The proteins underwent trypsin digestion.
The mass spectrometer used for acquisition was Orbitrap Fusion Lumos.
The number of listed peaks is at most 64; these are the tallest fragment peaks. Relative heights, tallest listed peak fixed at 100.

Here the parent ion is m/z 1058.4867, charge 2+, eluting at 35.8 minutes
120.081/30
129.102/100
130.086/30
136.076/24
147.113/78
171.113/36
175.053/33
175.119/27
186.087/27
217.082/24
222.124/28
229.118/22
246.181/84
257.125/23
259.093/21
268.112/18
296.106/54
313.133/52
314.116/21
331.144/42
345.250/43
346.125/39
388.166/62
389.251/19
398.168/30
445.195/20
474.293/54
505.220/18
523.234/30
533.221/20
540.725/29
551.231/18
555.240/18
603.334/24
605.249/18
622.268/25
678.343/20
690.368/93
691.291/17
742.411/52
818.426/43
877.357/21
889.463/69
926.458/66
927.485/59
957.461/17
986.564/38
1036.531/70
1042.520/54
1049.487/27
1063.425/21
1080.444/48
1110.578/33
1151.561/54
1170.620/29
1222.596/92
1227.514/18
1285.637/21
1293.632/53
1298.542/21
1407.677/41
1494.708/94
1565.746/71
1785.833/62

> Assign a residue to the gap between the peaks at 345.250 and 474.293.
A difference of 129.043 is observed; it matches glutamate (E), residue mass 129.043.

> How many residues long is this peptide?
It has 19 residues.

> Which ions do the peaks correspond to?
120.08: imm(F), 129.10: y1-18, 130.09: y1-17, 136.08: imm(Y), 147.11: y1, 175.05: a1, 186.09: internal NA, 217.08: internal SE, 229.12: internal EV, 246.18: y2, 257.13: internal NAA, 259.09: internal EE, 313.13: b2-18, 314.12: b2-17, 331.14: b2, 345.25: y3, 346.13: internal SEE, 388.17: b3, 445.20: internal SEEV, 474.29: y4, 523.23: a4, 533.22: b4-18, 540.73: b10(2+), 551.23: b4, 603.33: y5, 622.27: b5, 690.37: y6, 691.29: b6-18, 818.43: y7, 877.36: b8-17, 889.46: y8, 957.46: y18(2+), 1036.53: y9, 1049.49: precursor-18(2+), 1063.43: b10-17, 1080.44: b10, 1151.56: y10, 1222.60: y11, 1227.51: b11, 1293.63: y12, 1298.54: b12, 1407.68: y13, 1494.71: y14, 1565.75: y15, 1785.83: y17

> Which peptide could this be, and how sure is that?
1. [+42.0106]-C[+57.0215]KGYASNAADFAQSEEVVK | 85%